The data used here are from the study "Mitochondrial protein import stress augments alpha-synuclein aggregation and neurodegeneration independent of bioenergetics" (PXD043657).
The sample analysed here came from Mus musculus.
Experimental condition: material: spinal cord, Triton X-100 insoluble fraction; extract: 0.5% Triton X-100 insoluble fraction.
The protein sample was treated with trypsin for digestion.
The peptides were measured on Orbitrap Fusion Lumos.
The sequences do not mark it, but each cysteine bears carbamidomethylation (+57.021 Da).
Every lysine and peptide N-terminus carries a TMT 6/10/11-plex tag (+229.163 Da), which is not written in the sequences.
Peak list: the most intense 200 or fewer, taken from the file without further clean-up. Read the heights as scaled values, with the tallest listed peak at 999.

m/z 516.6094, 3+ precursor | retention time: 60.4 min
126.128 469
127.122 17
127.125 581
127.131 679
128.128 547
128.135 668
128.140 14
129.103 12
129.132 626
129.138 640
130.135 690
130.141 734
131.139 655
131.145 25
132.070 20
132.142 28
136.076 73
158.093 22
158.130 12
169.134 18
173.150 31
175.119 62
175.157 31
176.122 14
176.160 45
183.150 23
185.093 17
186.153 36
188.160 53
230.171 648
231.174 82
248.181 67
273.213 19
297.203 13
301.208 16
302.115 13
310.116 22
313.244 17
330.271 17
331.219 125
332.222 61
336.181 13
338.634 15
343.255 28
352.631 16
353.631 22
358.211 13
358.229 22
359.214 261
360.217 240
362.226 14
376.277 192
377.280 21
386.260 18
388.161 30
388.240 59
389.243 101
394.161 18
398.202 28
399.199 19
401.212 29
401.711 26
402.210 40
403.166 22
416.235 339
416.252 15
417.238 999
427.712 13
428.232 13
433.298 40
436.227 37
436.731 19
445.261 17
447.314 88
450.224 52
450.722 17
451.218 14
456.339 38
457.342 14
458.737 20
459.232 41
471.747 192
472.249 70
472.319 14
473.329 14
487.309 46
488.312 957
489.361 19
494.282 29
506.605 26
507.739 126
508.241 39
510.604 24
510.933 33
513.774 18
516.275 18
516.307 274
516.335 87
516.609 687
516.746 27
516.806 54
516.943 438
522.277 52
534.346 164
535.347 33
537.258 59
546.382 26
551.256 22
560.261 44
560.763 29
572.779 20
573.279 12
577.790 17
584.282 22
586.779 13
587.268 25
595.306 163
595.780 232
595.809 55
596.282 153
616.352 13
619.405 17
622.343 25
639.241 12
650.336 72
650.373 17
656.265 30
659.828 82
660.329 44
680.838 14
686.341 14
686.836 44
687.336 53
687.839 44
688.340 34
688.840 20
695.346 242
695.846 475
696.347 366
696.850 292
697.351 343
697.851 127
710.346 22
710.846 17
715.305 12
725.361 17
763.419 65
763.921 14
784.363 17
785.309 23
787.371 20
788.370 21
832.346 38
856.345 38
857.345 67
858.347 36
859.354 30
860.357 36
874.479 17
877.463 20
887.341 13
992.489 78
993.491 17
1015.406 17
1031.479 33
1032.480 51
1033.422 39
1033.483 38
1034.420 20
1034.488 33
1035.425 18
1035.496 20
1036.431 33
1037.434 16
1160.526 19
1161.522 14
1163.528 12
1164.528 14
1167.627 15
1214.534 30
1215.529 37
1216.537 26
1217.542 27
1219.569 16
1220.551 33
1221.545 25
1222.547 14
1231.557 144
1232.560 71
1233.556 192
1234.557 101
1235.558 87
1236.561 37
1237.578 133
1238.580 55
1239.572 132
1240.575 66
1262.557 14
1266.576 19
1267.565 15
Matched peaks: y1 at 376.28 | y2 at 447.31 | y3 at 534.35 | y4++ at 336.18 | y7++ at 513.77 | y8++ at 595.31 | b1 at 359.21 | b2 at 522.28 | b3 at 650.34 | b4 at 763.42 | b5 at 877.46 | y3-H2O at 516.34 | a1 at 331.22 | a2 at 494.28 | a3 at 622.34 | precursor-H2O+++ at 510.60 | precursor-NH3+++ at 510.93 | precursor+++ at 516.61 | imm(Y) at 136.08 | cleaved tag at 230.17 | tag reporter at 126.13 | tag reporter at 127.12 | tag reporter at 127.13 | tag reporter at 127.13 | tag reporter at 128.13 | tag reporter at 128.14 | tag reporter at 128.14 | tag reporter at 129.13 | tag reporter at 129.14 | tag reporter at 130.14 | tag reporter at 130.14 | tag reporter at 131.14 | tag reporter at 131.15 | tag reporter iso1 at 132.14 | cleaved tag iso1 at 231.17 | a1 iso1 at 332.22 | y1 iso1 at 377.28 | precursor+++ iso1 at 516.94 | y3 iso1 at 535.35 | y8++ iso1 at 595.81
Possible sequences:
* EYQLNDSAK plus a sodium ion in place of a proton (+21.982 Da), site not determined (0.90)
Measured neutral mass: 1546.806 Da